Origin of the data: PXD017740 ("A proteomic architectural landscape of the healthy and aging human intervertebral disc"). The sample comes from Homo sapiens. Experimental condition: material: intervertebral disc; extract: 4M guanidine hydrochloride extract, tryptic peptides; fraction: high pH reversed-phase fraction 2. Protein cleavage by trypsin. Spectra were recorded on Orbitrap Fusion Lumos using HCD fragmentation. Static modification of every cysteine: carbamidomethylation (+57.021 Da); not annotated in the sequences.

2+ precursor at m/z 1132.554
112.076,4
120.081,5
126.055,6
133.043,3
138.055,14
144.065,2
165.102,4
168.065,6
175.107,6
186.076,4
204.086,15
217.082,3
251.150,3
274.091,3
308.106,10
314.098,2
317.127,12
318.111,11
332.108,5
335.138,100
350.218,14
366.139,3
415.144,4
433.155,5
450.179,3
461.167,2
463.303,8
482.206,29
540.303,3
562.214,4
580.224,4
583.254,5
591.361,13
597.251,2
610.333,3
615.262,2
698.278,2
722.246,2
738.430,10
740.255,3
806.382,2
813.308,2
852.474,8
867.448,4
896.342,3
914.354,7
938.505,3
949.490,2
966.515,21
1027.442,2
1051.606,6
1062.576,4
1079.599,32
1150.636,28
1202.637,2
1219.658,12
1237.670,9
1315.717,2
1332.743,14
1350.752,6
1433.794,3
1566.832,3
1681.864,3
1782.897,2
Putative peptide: no confident match